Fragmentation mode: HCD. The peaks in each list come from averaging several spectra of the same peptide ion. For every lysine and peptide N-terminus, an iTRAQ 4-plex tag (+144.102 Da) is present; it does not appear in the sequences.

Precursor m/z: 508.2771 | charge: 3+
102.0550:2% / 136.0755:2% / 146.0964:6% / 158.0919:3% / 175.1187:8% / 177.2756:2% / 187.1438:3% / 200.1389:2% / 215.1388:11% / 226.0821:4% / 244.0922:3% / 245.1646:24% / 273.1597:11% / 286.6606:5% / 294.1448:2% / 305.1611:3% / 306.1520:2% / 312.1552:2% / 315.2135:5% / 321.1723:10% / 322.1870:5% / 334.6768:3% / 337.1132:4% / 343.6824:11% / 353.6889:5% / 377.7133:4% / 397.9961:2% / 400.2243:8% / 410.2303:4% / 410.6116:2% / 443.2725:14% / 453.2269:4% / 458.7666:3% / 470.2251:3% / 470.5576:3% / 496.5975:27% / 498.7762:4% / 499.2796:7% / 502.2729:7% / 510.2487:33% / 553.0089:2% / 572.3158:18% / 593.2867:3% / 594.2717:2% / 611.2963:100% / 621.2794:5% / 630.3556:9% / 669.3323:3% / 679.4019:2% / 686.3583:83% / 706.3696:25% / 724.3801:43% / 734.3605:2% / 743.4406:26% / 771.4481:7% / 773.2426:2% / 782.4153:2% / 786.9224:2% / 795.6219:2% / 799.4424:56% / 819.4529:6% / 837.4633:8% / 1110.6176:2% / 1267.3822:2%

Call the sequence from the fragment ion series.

Neutral mass 1521.809 Da (precursor m/z 508.2771, 3+).

We read the y series from the C-terminus, starting from water plus a proton (19.018):
y1 175.1187: +156.1009 = R
y2 322.1870: +147.0683 = F
y3 453.2269: +131.0399 = M
y4 510.2487: +57.0218 = G
y5 611.2963: +101.0476 = T
y6 724.3801: +113.0838 = L/I
y7 837.4633: +113.0832 = L/I
What is left from the last y ion to MH+: 685.35 = a gap that this step does not resolve

Here is the b series, read from the N-terminus and starting from a proton (1.007):
b2 315.2135: +314.2062 = a gap that fits A + V, or G + L/I, after taking off the terminal +144.10 (order open)
b3 443.2725: +128.0590 = Q
b4 572.3158: +129.0433 = E
b5 686.3583: +114.0425 = N
b6 799.4424: +113.0841 = L/I

Result: (314.2062 Da)QENLLTGMFR, incomplete where a mass is shown. I and L are not distinguished.

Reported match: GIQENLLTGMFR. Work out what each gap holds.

314.2062: [iTRAQ4plex]-GI, 314.208 by calculation
Peptide mass: 1521.810 Da (calculated).

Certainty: 0.99
Fragment assignments:
611.2963,y5
686.3583,b5
799.4424,b6
724.3801,y6
510.2487,y4
706.3696,y6-H2O
572.3158,b4
443.2725,b3
215.1388,int. LT
837.4633,y7
175.1187,y1
771.4481,a6
502.2729,precursor-H2O³⁺
819.4529,y7-H2O
315.2135,b2
353.6889,y6-H2O²⁺
322.1870,y2
410.2303,y7-H2O²⁺
226.0821,int. EN-H2O
453.2269,y3
244.0922,int. EN
187.1438,int. LT-CO
669.3323,b5-NH3
593.2867,y5-H2O
158.0919,y1-NH3
305.1611,y2-NH3
102.0550,imm(E)
594.2717,y5-NH3
782.4153,b6-NH3
306.1520,y5²⁺